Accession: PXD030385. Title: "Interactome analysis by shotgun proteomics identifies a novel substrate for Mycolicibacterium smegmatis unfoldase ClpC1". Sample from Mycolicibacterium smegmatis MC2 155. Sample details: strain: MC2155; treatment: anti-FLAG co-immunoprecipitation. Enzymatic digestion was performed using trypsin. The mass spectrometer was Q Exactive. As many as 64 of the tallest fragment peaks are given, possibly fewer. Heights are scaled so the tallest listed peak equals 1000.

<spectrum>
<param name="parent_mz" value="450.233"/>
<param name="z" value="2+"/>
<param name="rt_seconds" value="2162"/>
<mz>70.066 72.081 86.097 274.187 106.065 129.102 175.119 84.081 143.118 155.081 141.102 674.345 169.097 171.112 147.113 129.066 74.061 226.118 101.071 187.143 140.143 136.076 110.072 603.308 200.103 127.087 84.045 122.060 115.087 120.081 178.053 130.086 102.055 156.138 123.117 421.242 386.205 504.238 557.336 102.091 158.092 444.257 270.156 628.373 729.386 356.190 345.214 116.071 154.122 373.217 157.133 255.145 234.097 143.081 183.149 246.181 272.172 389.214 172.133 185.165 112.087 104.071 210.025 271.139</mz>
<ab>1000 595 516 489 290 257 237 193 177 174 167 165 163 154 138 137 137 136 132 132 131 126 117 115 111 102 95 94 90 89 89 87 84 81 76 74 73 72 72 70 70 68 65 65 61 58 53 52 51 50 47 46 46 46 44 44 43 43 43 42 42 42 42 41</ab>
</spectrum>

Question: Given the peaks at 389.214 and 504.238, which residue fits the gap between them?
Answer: Gap 115.024: aspartate (D), residue mass 115.027.

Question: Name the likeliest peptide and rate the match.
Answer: AGPAVDDVR (confidence 99%)

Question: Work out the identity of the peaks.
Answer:
imm P: 70.066
imm V: 72.081
a2: 101.071
imm R-NH3: 112.087
b2: 129.066
y1-NH3: 158.092
y1: 175.119
b3: 226.118
y2: 274.187
y7²⁺: 386.205
y3: 389.214
y4: 504.238
y5: 603.308
y6: 674.345

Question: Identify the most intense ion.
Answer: For m/z 70.066, the assignment is imm P: the immonium ion of proline.